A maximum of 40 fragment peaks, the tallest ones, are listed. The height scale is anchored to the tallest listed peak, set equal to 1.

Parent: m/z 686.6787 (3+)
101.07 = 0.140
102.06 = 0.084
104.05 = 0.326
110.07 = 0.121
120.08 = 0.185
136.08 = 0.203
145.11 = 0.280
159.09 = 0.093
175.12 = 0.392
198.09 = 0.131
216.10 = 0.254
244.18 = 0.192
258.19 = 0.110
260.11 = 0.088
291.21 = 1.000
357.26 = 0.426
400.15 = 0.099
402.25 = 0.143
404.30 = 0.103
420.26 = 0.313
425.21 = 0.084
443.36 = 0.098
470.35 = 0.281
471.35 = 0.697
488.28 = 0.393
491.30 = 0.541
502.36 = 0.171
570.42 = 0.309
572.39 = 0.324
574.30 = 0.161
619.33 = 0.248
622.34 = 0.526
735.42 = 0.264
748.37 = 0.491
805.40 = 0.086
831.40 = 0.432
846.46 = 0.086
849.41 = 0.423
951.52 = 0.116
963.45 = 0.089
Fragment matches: 101.07 Q immonium; 102.06 E immonium; 104.05 M immonium; 145.11 whole tag; 198.09 internal-QS-H2O; 216.10 internal-QS; 258.19 b1; 260.11 internal-MQ; 291.21 y1; 402.25 y2-H2O; 420.26 y2; 488.28 b3; 491.30 y3; 619.33 b4; 622.34 y4; 735.42 y5; 748.37 b5; 831.40 b6-H2O; 846.46 y6-NH3; 849.41 b6
Candidate peptides:
1) (itraq4)-LTEMETMQSQLMAEK(itraq4) (confident, 99%)
Intensity explained: 60% | Cleavages seen: 10 of 14 | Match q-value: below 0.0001 | Taxon: Mus musculus

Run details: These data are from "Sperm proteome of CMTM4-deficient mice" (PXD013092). Sample origin: Mus musculus. The sample was digested using trypsin. Instrument used: Q Exactive.